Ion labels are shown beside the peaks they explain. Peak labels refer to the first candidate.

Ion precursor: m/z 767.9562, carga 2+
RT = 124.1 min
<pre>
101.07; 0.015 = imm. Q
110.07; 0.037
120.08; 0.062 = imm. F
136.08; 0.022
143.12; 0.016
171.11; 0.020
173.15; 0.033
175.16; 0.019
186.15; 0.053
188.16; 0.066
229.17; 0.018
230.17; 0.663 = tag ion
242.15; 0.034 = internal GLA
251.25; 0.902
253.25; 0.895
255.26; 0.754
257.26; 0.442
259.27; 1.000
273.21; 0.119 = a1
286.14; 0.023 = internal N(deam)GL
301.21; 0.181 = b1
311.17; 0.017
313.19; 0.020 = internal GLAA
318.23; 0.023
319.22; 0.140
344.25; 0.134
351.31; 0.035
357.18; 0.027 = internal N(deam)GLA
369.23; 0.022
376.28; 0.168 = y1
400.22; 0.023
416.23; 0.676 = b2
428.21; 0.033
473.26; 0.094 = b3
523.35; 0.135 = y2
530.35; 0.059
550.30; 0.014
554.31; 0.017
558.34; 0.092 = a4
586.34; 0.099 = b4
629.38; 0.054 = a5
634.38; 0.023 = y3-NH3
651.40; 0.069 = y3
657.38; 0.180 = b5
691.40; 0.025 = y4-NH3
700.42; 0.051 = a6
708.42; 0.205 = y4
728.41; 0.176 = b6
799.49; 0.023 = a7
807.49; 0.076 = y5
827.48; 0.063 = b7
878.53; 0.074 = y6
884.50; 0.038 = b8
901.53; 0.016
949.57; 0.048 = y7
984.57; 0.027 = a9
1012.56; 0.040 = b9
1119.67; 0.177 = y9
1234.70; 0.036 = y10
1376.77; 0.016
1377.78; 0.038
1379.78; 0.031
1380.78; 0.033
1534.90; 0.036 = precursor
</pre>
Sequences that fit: {"(tmt)-AN(deam)GLAAVGQFK(tmt)": 0.99}
Modified residues: a TMT 6/10/11-plex tag on the N-terminus, deamidation on N2 and a TMT 6/10/11-plex tag on K11
Formula: C64[13C]8H117N15[15N]2O19
Bond coverage: 10 of 10
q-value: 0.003
Observed mass: 1533.898 Da

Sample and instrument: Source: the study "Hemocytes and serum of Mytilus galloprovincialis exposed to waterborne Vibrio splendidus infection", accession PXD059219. The sample under study is from Mytilus galloprovincialis. Conditions of this sample: run type: fraction series; material: hemocytes; tmt mix: 5 control and 5 Vibrio splendidus infected pools; fraction: high pH fraction 6. Proteins were proteolysed with trypsin. Instrument for these spectra: LTQ Orbitrap Elite.